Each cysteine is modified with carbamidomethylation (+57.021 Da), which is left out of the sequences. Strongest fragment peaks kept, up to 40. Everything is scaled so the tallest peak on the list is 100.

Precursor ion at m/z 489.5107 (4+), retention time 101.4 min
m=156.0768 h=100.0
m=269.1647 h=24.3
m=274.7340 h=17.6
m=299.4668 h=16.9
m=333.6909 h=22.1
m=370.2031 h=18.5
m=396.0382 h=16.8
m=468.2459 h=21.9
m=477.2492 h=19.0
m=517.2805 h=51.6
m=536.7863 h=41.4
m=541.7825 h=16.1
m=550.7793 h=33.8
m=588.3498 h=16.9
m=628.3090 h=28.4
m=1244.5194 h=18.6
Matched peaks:
m/z 156.0768: y1+
m/z 269.1647: y2+
m/z 370.2031: y3+
m/z 468.2459: b8-H2O++
m/z 477.2492: b8++
m/z 517.2805: y4+
m/z 536.7863: y9-NH3++
m/z 541.7825: b9-H2O++
m/z 550.7793: b9++
m/z 628.3090: y5-NH3+
Rank 1: LKEVQMHSFPLQFTLH (prob. 0.90)
Mods: none
Chemical formula: C91H139N23O23S
Theoretical neutral mass: 1954.0135 Da
Precursor mass error: +0.1 ppm
Share of listed intensity explained: 77%
Backbone bonds with an ion: 6 of 15
From protein: Leucine-rich PPR motif-containing protein, mitochondrial (LRPPRC, P42704)
Position in protein: 397-412
Measured neutral mass: 1954.014 Da
Termini: one end was not made by the enzyme

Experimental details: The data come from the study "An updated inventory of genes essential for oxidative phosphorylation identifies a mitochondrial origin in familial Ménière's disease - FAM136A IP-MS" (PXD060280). Origin (species): Homo sapiens. Digestion was done with trypsin. Data were collected with HCD fragmentation on Orbitrap Exploris 480.